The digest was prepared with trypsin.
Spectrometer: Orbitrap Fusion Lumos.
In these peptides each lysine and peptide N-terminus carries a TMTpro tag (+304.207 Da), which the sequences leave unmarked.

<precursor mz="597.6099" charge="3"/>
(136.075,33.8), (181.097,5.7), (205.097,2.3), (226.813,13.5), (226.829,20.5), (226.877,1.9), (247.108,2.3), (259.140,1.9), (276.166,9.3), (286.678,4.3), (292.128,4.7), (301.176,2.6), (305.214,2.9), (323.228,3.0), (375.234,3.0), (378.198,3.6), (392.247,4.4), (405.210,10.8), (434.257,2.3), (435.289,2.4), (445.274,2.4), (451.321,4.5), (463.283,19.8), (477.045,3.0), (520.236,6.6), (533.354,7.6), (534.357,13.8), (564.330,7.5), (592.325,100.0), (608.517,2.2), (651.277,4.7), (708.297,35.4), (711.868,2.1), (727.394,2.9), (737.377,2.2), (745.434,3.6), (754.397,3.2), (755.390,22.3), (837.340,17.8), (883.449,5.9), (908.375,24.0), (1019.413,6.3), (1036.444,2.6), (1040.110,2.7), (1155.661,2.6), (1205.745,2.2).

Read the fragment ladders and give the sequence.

The precursor appears at m/z 597.6099 with charge 3+; its neutral mass is 1789.808 Da.

In the y series, reading runs from the C-terminus and begins at water plus a proton (19.018):
y2 276.166: +257.148 = possibly R + T
y3 405.210: +129.044 = E
y4 520.236: +115.026 = D
y5 651.277: +131.041 = M
y6 708.297: +57.020 = G
y7 837.340: +129.043 = E
y8 908.375: +71.035 = A
y9 1036.444: +128.069 = Q
Whole peptide (MH+) minus the last y ion: 754.37 = a gap, not read here

Reading from the N-terminal end, the b series starts at a proton (1.007):
b1 392.247: +391.240 = S with the terminal +304.21
b2 463.283: +71.036 = A
b3 592.325: +129.042 = E
b4 755.390: +163.065 = Y
b5 883.449: +128.059 = Q

Putting the steps together: SAEYQAEGMDE<gap 257.148>. This is not a full sequence.

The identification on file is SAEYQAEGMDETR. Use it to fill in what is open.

257.148 Da is TR, whose residues add up to 257.149.
Whole peptide: calculated 1789.811 Da, measured 1789.808.

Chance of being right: 99%
Annotated peaks: 136.08 [Imm-Y], 259.14 [y2-NH3], 276.17 [y2], 292.13 [int. YQ], 305.21 [whole tag], 392.25 [b1], 405.21 [y3], 435.29 [a2], 445.27 [b2-H2O], 463.28 [b2], 520.24 [y4], 564.33 [a3], 592.33 [b3], 651.28 [y5], 708.30 [y6], 727.39 [a4], 737.38 [b4-H2O], 755.39 [b4], 837.34 [y7], 883.45 [b5], 908.38 [y8], 1019.41 [y9-NH3], 1036.44 [y9]